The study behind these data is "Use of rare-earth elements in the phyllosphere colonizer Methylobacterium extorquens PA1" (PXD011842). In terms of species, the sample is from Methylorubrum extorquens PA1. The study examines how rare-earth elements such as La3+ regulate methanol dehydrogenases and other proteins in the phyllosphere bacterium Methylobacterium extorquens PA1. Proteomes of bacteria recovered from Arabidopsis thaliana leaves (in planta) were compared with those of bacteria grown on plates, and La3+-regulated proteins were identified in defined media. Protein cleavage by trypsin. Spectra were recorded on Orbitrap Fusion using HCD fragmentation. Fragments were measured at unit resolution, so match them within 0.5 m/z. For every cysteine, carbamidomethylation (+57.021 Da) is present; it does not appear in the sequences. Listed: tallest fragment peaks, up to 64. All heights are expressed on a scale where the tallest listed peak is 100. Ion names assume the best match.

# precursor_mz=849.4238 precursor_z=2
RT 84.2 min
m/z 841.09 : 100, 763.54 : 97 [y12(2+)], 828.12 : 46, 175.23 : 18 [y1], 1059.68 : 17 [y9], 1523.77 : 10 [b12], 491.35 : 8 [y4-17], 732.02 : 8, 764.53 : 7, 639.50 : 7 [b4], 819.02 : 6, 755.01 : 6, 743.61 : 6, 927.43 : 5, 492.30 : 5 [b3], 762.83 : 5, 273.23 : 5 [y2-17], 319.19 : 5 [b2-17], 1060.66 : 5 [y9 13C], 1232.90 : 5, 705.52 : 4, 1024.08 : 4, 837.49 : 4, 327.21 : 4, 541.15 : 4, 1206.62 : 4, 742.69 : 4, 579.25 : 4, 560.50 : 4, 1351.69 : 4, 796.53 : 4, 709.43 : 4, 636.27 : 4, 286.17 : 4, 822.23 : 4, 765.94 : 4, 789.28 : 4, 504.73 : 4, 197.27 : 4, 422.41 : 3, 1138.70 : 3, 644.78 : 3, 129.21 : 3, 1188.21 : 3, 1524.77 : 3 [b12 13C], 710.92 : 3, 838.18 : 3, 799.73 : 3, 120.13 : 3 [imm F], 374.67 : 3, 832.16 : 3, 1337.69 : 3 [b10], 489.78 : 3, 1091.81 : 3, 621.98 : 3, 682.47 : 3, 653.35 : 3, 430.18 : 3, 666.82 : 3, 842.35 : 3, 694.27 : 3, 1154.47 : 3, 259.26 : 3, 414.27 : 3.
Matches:
- (carb)-EYRFPNLQVFADR (prob. 80%)
Neutral mass: 1696.833 Da